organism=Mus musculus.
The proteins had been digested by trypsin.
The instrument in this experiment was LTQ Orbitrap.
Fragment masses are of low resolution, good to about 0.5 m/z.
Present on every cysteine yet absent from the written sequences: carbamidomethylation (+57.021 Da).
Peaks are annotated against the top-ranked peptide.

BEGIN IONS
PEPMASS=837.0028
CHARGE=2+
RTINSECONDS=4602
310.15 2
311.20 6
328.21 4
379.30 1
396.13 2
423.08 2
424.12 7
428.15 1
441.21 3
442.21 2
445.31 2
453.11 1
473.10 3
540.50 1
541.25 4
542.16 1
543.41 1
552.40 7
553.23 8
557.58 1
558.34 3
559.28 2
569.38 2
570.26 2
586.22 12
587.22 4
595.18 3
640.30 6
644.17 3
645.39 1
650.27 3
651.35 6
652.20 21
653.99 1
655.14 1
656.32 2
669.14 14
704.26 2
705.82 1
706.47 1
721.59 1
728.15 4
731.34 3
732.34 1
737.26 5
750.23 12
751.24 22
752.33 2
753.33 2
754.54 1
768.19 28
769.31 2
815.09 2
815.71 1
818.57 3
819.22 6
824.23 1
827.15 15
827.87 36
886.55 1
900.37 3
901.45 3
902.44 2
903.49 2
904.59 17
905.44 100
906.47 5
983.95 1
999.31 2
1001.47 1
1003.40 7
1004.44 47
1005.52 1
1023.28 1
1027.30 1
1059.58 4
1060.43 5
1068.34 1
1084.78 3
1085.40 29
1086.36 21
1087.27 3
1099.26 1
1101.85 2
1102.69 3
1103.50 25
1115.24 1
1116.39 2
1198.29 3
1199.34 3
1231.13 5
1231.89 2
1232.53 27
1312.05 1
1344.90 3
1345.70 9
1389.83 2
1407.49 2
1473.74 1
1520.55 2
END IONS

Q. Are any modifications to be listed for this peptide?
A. Yes. Reportable: a heavy SILAC label on K16.

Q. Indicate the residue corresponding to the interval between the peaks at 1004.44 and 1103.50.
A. Between the peaks lies a gap of 99.06, matching valine (V), for which the residue mass is 99.07.

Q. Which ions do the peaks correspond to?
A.
650.27  y6
905.44  y9 +PSA
1004.44  y10 +V
1103.50  y11 +V
552.40  y11++
1232.53  y12 +E
1345.70  y13 +I
737.26  y14++ +Q
669.14  b6
768.19  b7 +V
1520.55  b15
423.08  b4-H2O
424.12  b4-NH3
652.20  b6-NH3
750.23  b7-H2O
751.24  b7-NH3
827.87  parent-H2O++
752.33  b7-NH3 M+1
769.31  b7 M+1
906.47  y9 M+1
1005.52  y10 M+1

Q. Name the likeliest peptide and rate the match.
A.
  QAQIEVVPSASALIIK[Label:13C(6)] (prob. 0.99)

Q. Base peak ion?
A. The peak at m/z 905.44 is assigned to y9, which represents the last 9 residues (PSASALIIK), charge 1+.